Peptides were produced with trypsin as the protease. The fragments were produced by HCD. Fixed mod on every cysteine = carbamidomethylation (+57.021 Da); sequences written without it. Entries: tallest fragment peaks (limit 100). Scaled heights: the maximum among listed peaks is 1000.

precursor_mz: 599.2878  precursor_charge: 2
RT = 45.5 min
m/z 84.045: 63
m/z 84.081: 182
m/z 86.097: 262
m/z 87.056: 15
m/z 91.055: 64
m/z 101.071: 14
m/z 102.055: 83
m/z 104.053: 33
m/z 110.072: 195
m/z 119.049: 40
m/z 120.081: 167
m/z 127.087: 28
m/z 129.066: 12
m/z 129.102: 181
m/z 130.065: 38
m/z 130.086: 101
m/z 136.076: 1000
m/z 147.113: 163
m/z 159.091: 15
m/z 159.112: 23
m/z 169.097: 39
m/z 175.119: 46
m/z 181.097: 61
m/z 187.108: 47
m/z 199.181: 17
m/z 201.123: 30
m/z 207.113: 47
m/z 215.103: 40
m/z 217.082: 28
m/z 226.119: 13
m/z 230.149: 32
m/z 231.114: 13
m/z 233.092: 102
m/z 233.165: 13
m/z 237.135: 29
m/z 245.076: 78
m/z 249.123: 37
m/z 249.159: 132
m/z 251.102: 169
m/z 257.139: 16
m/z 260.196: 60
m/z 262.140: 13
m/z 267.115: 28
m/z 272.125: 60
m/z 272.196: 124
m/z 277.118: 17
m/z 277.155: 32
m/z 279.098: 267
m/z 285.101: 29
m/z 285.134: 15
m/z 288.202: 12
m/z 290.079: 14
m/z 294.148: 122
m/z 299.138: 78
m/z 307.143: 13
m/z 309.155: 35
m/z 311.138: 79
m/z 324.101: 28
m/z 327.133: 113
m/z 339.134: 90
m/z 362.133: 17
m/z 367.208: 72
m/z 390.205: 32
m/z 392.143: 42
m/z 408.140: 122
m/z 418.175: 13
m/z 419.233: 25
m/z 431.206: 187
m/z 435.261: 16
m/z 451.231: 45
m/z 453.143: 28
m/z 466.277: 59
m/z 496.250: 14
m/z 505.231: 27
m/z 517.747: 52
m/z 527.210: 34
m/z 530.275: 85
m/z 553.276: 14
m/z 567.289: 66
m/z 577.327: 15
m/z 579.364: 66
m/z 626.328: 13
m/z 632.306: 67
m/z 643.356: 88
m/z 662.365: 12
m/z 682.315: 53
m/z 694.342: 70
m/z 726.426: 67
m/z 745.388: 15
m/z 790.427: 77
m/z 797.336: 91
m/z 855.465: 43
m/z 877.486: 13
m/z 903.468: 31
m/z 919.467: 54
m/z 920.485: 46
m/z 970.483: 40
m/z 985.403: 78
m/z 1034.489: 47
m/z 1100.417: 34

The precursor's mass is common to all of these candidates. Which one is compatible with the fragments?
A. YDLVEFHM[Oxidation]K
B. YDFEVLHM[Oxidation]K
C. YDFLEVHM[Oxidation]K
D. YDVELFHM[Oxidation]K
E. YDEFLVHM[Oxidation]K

Select E (YDEFLVHM[Oxidation]K). How many b and y ions match? 7 for A, 8 for B, 8 for C, 7 for D and 11 for E.

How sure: almost certain, 99%
Peak labels:
y1: 147.113
y2: 294.148
y3: 431.206
y4: 530.275
y5: 643.356
y6: 790.427
y7: 919.467
y8: 1034.489
y8^2+: 517.747
b2: 279.098
b3: 408.140
y1-H2O: 129.102
y1-NH3: 130.086
y2-CH4SO: 230.149
y2-NH3: 277.118
y3-CH4SO: 367.208
y4-CH4SO: 466.277
y5-CH4SO: 579.364
y5-NH3: 626.328
y6-CH4SO: 726.426
y7-CH4SO: 855.465
y7-H2O^2+: 451.231
a2: 251.102
internal DE-CO: 217.082
internal VH: 237.135
internal DE: 245.076
internal HM[Oxidation]: 285.101
internal DEF: 392.143
internal DEFL: 505.231
Imm-E-H2O: 84.045
Imm-K-NH3: 84.081
Imm-L/I: 86.097
Imm-E: 102.055
Imm-M: 104.053
Imm-H: 110.072
Imm-F: 120.081
Imm-Y: 136.076